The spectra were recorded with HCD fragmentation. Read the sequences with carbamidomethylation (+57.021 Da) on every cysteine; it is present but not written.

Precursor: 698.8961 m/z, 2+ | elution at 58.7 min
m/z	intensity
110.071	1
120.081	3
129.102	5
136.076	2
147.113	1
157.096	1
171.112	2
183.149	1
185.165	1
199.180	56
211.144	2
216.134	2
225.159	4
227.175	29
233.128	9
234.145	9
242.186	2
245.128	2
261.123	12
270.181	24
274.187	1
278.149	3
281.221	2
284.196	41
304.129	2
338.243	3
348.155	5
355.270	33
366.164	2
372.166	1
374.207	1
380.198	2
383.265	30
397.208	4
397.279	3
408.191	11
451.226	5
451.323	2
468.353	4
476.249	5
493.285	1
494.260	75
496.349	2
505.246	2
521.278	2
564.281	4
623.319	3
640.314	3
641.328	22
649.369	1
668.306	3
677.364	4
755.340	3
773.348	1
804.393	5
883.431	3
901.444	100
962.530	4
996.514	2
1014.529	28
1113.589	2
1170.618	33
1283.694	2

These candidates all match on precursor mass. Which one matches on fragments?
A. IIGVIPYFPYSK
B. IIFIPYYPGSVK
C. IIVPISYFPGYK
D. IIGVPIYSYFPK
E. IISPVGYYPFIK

Option A. Matches among the b and y ions: 16 for A, 4 for B, 4 for C, 10 for D and 4 for E.

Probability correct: 0.99
Marked peaks:
901.444  y_7
494.260  y_4
199.180  a_2
284.196  b_3
355.270  a_4
1170.618  y_10
383.265  b_4
227.175  b_2
1014.529  y_8
270.181  int IGV
641.328  y_5
261.123  int PY
408.191  int PYF
234.145  y_2
233.128  int PY-28
476.249  y_4-18
129.102  y_1-18
451.226  y_7^2+
804.393  y_6
348.155  int PYS
468.353  a_5
397.208  y_3
623.319  y_5-18
120.081  imm. F
668.306  int PYFPY
755.340  int PYFPYS
883.431  y_7-18
216.134  y_2-18
171.112  int IG
496.349  b_5
136.076  imm. Y
1113.589  y_9
521.278  int IPYF
996.514  y_8-18
1283.694  y_11
211.144  int IP
505.246  int PYFP
245.128  int FP
183.149  int IP-28
157.096  int GV
147.113  y_1
374.207  int IPY